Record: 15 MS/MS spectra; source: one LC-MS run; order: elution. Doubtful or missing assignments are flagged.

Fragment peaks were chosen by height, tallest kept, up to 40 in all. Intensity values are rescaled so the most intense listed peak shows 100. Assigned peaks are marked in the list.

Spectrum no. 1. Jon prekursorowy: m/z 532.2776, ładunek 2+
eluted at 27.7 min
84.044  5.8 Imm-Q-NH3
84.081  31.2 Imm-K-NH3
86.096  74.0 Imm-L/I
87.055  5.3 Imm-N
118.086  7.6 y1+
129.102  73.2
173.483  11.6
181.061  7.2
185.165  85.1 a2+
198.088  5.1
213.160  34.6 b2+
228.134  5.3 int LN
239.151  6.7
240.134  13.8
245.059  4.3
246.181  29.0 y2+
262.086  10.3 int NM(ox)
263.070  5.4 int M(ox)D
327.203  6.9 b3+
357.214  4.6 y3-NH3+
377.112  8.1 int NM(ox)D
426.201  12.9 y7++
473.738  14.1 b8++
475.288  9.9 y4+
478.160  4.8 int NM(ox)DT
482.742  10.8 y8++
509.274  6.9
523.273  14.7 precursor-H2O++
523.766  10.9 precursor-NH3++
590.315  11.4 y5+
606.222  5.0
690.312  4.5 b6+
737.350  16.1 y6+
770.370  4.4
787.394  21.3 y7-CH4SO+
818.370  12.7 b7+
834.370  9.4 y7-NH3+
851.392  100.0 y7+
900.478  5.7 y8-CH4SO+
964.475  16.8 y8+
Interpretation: VLNM(ox)DTQKV
Match confidence: 99%
PTMs: oxidation on M4; Chemical formula: C44H78N12O16S; Cleavages seen: 8 of 8

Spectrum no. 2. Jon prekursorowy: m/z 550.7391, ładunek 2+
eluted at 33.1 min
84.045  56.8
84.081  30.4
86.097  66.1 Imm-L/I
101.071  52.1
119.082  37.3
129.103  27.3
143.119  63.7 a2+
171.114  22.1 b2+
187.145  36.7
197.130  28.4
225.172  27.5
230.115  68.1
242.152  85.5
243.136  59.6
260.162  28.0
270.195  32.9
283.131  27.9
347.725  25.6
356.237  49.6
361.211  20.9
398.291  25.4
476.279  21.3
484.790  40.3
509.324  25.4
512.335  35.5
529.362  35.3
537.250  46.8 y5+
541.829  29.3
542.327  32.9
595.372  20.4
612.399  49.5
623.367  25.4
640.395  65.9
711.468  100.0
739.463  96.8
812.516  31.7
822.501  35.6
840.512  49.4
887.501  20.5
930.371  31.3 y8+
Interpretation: GLDDYGARSM(ox)
Match confidence: 60%
Lower-ranked matches: none of these 40%

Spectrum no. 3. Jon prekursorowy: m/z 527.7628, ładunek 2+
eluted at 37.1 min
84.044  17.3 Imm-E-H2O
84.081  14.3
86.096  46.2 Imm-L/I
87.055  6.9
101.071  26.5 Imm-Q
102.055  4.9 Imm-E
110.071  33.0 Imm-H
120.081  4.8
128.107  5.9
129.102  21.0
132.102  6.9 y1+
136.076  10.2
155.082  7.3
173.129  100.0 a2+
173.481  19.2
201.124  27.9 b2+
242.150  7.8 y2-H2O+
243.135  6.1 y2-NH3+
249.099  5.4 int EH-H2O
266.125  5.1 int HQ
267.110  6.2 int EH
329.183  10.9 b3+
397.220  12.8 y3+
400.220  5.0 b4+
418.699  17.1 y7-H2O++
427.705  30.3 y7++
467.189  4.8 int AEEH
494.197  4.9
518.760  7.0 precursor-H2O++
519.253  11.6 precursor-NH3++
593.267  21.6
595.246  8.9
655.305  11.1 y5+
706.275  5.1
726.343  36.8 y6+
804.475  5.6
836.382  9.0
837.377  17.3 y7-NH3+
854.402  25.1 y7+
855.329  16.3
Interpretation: SLQAEEHQL
Match confidence: 99%
PTMs: none; Chemical formula: C44H71N13O17; Cleavages seen: 5 of 8

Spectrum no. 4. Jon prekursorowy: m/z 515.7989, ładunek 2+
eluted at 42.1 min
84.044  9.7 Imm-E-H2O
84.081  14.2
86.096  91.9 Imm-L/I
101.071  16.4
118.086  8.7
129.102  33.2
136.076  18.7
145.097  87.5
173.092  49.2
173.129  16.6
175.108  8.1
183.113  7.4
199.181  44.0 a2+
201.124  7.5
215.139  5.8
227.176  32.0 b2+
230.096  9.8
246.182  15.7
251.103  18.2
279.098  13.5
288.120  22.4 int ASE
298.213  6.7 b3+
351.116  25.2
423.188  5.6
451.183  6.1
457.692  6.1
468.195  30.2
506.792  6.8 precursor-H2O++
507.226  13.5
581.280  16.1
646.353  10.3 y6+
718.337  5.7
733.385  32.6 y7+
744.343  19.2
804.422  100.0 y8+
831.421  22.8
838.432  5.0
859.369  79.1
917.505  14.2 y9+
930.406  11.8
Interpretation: ILASESIRAA
Match confidence: 90%
PTMs: none; Chemical formula: C44H79N13O15; Cleavages seen: 4 of 9

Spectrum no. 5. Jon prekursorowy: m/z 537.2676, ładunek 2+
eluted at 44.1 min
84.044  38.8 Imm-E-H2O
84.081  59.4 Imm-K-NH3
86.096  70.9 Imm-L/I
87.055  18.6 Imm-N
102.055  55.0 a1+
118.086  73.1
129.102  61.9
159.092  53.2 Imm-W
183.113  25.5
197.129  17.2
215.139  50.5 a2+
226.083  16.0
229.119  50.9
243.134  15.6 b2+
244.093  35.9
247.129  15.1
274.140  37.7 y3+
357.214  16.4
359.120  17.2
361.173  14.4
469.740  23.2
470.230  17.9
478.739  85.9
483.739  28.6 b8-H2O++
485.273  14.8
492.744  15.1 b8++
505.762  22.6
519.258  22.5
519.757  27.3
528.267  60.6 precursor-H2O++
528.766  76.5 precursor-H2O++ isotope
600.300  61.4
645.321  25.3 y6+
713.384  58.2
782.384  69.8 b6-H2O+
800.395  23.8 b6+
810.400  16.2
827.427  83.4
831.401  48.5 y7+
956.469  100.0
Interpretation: ELWKENPSA
Match confidence: 99%
PTMs: none; Chemical formula: C48H72N12O16; Cleavages seen: 4 of 8
Likely co-fragmented peptide: KLDQDLNEV (2+, m/z 537.28): 118.09 is y1+, 247.13 is y2+, 357.21 is b3+, 361.17 is y3+, 485.27 is b4+, 600.30 is b5+, 713.38 is b6+, 827.43 is b7+, 956.47 is b8+

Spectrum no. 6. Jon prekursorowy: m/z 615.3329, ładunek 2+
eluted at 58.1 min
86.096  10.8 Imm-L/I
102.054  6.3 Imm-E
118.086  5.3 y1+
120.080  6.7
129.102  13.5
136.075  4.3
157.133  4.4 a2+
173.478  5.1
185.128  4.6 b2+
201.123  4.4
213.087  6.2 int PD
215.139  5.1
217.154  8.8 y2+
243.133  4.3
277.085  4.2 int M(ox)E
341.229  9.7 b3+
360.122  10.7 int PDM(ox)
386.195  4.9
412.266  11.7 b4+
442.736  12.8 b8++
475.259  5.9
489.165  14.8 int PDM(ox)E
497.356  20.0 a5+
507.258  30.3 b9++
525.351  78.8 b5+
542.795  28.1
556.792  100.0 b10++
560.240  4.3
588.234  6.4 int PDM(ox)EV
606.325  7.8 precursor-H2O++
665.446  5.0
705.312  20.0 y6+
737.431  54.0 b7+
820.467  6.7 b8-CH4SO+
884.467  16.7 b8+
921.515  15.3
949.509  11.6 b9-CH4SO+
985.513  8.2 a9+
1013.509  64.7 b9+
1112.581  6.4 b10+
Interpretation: ALRALPDM(ox)EVV
Match confidence: 99%
PTMs: oxidation on M8; Chemical formula: C53H92N14O17S; Cleavages seen: 8 of 10

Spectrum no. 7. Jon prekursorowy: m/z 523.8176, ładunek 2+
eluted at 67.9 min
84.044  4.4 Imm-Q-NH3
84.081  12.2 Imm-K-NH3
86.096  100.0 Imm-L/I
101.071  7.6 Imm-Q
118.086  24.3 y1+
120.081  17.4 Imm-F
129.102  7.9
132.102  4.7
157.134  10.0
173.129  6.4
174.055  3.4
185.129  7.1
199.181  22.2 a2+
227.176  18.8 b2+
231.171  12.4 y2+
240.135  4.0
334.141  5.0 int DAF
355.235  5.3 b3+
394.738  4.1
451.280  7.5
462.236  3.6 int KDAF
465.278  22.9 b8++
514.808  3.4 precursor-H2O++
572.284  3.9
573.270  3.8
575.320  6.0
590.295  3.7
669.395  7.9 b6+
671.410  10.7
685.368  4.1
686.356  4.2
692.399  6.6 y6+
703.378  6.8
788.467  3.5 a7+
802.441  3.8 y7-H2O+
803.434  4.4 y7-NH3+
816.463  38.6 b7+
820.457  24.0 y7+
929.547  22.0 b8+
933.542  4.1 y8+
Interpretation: ILQKDAFLV
Match confidence: 99%
PTMs: none; Chemical formula: C50H83N11O13; Cleavages seen: 6 of 8

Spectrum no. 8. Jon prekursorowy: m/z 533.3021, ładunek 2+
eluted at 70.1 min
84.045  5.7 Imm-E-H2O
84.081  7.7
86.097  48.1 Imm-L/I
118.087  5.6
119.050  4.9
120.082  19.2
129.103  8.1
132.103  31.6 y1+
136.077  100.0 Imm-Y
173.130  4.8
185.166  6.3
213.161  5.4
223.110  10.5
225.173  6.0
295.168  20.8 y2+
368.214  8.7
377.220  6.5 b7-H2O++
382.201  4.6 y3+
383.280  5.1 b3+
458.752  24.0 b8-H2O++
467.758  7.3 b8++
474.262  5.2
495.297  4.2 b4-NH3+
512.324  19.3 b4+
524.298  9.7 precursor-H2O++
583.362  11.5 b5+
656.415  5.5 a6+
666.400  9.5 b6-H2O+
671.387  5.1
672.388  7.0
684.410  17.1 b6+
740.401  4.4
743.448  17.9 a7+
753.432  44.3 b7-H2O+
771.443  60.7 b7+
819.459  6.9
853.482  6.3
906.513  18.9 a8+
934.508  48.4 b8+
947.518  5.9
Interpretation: RLLEATSYL
Match confidence: 99%
PTMs: none; Chemical formula: C48H80N12O15; Cleavages seen: 6 of 8

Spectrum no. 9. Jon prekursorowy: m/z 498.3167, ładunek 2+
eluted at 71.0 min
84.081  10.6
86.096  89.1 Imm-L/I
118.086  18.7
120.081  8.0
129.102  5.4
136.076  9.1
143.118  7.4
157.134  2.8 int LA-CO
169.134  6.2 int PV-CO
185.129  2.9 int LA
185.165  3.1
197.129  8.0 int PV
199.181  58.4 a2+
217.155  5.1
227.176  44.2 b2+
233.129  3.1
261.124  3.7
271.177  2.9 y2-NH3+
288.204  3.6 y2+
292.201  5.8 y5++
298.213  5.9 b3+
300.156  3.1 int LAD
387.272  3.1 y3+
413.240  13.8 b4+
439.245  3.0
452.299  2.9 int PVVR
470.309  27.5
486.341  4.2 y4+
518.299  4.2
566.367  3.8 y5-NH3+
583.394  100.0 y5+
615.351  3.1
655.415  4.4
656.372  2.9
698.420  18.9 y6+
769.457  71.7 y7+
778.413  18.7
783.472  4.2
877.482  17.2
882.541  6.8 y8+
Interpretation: LLADPVVRI
Match confidence: 99%
PTMs: none; Chemical formula: C46H82N12O12; Cleavages seen: 7 of 8
Likely co-fragmented peptide: KLFEPYVV (2+, m/z 497.78): 118.09 is y1+, 217.16 is y2+, 518.30 is b4+, 615.35 is b5+, 778.41 is b6+, 877.48 is b7+

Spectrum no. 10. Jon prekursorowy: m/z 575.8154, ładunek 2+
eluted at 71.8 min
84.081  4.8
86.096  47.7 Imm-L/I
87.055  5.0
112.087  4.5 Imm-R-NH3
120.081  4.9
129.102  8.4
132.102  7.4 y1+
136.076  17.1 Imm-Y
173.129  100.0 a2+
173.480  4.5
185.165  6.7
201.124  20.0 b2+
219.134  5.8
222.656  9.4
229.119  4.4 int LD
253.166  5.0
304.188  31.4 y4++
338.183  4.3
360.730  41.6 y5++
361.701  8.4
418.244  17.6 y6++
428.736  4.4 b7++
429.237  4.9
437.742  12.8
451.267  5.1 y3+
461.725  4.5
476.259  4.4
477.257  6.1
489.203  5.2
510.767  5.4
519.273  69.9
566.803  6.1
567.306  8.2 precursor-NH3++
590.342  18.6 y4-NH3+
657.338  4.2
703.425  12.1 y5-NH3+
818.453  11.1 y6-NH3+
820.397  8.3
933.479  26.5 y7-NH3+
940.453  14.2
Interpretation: SLDDIRRYL
Match confidence: 99%
PTMs: none; Chemical formula: C50H83N15O16; Cleavages seen: 7 of 8

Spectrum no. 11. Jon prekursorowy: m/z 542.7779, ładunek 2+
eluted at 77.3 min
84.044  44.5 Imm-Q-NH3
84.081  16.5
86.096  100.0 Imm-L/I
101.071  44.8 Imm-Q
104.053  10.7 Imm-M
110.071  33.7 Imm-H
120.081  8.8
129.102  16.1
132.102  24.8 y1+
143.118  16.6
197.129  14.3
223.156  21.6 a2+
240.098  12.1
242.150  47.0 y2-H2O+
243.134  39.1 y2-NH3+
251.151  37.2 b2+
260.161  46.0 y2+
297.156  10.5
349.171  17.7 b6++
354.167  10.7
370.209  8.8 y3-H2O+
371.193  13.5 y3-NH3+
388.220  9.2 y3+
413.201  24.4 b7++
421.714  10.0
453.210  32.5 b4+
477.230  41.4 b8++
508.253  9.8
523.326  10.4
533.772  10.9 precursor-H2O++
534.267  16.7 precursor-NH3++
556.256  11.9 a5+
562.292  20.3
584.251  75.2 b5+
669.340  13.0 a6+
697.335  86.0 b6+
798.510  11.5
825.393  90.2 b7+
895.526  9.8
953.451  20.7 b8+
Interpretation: HLSDMLQQL
Match confidence: 99%
PTMs: none; Chemical formula: C46H77N13O15S; Cleavages seen: 6 of 8

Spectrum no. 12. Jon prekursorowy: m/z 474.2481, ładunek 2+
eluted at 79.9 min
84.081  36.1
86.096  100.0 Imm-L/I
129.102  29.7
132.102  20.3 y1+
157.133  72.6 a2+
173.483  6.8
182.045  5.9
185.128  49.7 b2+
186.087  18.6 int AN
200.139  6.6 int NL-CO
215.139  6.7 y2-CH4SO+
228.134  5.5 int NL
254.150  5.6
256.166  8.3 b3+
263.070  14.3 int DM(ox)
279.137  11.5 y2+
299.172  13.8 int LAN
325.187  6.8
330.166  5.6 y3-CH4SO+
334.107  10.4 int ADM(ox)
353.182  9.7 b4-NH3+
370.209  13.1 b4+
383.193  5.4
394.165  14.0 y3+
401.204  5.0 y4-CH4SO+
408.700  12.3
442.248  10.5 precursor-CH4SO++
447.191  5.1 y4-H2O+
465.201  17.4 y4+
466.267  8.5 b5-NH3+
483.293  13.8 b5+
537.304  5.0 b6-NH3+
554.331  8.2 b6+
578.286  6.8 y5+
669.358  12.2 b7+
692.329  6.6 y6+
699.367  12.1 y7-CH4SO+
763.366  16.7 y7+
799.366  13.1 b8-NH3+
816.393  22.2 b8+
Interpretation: ALANLADM(ox)L
Match confidence: 99%
PTMs: oxidation on M8; Chemical formula: C40H70N10O14S; Cleavages seen: 7 of 8

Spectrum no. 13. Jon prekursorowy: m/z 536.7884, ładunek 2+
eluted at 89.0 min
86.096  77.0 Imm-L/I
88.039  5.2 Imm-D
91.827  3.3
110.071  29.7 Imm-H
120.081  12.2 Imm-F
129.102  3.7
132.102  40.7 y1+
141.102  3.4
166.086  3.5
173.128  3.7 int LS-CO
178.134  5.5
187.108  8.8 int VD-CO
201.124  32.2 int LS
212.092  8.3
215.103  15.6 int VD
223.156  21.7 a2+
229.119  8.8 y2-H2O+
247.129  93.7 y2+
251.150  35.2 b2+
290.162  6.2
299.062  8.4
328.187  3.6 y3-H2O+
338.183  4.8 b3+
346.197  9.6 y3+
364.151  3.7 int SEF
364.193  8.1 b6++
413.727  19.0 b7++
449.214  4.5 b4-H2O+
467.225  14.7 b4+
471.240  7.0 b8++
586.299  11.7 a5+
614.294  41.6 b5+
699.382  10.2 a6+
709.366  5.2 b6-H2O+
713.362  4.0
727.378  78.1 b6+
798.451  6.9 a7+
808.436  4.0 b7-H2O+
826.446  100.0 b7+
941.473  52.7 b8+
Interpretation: HLSEFLVDI
Match confidence: 99%
PTMs: none; Chemical formula: C50H77N11O15; Cleavages seen: 7 of 8

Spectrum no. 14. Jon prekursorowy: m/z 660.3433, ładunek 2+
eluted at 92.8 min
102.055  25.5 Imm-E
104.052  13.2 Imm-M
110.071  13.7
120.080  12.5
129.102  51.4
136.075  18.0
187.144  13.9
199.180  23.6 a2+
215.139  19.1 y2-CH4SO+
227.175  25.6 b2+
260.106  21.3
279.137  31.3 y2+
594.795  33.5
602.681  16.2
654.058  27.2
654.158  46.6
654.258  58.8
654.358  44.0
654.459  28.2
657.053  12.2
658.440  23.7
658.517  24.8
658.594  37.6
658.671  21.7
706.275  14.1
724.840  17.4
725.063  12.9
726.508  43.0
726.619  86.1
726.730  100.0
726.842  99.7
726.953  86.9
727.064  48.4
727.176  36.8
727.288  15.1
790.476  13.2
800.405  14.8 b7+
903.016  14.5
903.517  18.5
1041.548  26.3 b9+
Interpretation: ILLSEEDLQM(ox)L
Match confidence: 90%
PTMs: oxidation on M10; Chemical formula: C57H98N12O21S; Cleavages seen: 3 of 10

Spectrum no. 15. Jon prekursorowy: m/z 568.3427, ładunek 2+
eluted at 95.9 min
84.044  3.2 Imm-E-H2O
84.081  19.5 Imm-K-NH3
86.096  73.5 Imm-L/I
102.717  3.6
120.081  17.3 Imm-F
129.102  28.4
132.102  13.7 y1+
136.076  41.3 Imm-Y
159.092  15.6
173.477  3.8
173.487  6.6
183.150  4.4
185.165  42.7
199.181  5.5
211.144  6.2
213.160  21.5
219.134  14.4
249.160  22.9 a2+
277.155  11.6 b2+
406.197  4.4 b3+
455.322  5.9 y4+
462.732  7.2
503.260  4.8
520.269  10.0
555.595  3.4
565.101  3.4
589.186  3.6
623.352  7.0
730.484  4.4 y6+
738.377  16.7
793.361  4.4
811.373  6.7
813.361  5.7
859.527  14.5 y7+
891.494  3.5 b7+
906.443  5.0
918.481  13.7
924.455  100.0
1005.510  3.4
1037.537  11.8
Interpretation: YLEFKPLLL
Match confidence: 99%
PTMs: none; Chemical formula: C58H90N10O13; Cleavages seen: 5 of 8
Likely co-fragmented peptide: VLWDRTFSL (2+, m/z 568.81): 213.16 is b2+, 219.13 is y2+, 623.35 is y5+, 738.38 is y6+, 918.48 is b7+, 924.46 is y7+, 1005.51 is b8+, 1037.54 is y8+

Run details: The sample was sourced from Homo sapiens. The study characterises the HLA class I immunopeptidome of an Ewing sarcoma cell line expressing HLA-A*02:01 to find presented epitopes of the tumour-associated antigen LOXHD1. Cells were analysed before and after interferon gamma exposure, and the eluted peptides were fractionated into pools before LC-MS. Conditions of this sample: run type: fraction series; strain: SK-N-MC expressing HLA-A*02:01; material: cells; health: Ewing sarcoma; treatment: interferon gamma; dose: 100 IU/mL; time: 24 h; extract: HLA class I peptides (bb7.2 immunoprecipitation); fraction: 4. The experiment did not involve protease digestion of the sample. Instrument = Orbitrap Fusion; fragmentation = HCD.